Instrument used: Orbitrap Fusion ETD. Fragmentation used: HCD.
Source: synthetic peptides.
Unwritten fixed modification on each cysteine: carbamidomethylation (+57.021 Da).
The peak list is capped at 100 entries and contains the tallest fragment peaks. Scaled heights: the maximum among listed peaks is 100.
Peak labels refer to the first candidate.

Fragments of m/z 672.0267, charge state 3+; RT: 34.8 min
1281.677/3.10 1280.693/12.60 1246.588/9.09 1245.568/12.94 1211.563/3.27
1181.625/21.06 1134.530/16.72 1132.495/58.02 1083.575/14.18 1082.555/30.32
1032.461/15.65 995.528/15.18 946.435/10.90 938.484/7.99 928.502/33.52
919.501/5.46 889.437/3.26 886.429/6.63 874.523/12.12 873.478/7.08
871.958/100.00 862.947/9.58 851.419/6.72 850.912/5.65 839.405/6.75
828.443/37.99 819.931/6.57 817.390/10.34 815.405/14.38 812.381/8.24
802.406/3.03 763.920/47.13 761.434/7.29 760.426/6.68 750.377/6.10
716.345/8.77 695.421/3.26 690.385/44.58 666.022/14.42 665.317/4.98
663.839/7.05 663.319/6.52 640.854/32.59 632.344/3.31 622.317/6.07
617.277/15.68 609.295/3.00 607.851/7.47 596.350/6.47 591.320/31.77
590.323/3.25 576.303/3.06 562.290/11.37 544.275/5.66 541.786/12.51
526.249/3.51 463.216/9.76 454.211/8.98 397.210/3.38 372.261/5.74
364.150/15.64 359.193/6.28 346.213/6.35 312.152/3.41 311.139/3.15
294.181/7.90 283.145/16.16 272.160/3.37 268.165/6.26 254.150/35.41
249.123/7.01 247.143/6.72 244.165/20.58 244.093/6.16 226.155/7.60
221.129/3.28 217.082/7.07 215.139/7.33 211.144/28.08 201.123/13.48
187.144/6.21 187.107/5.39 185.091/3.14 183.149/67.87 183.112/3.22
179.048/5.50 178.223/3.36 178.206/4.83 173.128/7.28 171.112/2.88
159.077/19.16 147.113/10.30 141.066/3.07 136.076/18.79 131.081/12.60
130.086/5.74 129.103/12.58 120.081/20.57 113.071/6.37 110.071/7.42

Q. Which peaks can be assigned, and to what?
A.
* 871.96 = y16^2
* 763.92 = y14^2
* 690.39 = y13^2
* 828.44 = y15^2
* 254.15 = b3-18
* 928.50 = y17^2
* 640.85 = y12^2
* 591.32 = y11^2
* 1082.56 = y10
* 1181.63 = y11
* 244.17 = y2
* 120.08 = immonium F
* 159.08 = b2
* 364.15 = int. SEF
* 995.53 = y9
* 666.02 = p-18^3
* 1083.58 = y10 iso1
* 201.12 = int. LS
* 131.08 = a2
* 1280.69 = y12
* 129.10 = y1-18
* 541.79 = y10^2
* 147.11 = y1
* 463.22 = int. SEFV
* 862.95 = y16-18^2
* 226.16 = y2-18
* 110.07 = immonium H
* 215.14 = int. TL
* 173.13 = int. LS-28
* 217.08 = int. SE
* 247.14 = int. FV
* 819.93 = y15-17^2
* 596.35 = y5
* 346.21 = int. FVV
* 359.19 = b4
* 187.14 = int. TL-28
* 244.09 = int. NE
* 130.09 = y1-17
* 372.26 = y3
* 919.50 = y17-18^2
* 187.11 = int. VS
* 272.16 = b3
* 632.34 = y12-17^2
* 695.42 = y6
* 183.11 = int. LS-18
* 1281.68 = y12 iso1
* 141.07 = b2-18

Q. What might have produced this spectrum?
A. GTLSEFVVVSGNEVSHKPK [0.99]